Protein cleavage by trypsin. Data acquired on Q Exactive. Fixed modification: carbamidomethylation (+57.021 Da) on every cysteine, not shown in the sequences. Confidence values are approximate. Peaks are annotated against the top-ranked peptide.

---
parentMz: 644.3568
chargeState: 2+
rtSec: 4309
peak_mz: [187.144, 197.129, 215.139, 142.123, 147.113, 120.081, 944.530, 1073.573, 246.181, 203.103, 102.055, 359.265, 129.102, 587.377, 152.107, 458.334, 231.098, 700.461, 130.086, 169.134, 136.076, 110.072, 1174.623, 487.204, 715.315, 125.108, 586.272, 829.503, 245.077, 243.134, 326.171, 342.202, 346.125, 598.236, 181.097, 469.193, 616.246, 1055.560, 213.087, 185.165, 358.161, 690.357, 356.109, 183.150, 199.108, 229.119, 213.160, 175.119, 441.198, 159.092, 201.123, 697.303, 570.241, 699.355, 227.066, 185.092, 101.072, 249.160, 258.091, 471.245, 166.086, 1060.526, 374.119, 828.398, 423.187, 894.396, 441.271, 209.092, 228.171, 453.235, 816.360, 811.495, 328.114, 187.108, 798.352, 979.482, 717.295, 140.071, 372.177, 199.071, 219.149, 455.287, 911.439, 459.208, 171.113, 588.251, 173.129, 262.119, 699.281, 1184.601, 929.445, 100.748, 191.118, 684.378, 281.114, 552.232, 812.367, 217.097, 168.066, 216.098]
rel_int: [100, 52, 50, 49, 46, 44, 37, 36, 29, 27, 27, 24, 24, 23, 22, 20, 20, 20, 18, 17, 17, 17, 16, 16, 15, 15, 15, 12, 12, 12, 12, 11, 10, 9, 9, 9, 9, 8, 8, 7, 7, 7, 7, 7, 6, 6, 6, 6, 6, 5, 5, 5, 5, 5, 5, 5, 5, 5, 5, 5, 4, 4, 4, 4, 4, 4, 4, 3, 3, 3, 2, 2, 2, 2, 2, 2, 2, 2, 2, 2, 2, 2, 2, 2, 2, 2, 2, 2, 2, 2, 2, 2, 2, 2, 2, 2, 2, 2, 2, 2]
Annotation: y1 at 147.11, y2 at 246.18, y3 at 359.27, y4 at 458.33, y5 at 587.38, y6 at 700.46, y7 at 829.50, y8 at 944.53, y9 at 1073.57, y10 at 1174.62, b2 at 215.14, b4 at 459.21, b5 at 588.25, b8 at 929.45, y1-H2O at 129.10, y1-NH3 at 130.09, y2-H2O at 228.17, y7-H2O at 811.50, y9-H2O at 1055.56, b2-H2O at 197.13, b3-H2O at 326.17, b4-H2O at 441.20, b5-H2O at 570.24, b7-H2O at 812.37, b8-H2O at 911.44, a2 at 187.14, VI-CO internal at 185.17, EV-CO internal at 201.12, TE-CO internal at 203.10, TE-H2O internal at 213.09, VI internal at 213.16, ED-H2O internal at 227.07, EV internal at 229.12, TE internal at 231.10, EL internal at 243.13, ED internal at 245.08, TED-H2O internal at 328.11, LEV internal at 342.20, TED internal at 346.13, EDE-H2O internal at 356.11, DEL internal at 358.16, ELE internal at 372.18, EDE internal at 374.12, EVIV internal at 441.27, LEVI internal at 455.29, ELEV internal at 471.25, EDEL internal at 487.20, immonium E at 102.06
Top hit: LTEDELEVIVK [99%]
Precursor neutral mass: 1286.699 Da | Residues whose order the peaks leave open: none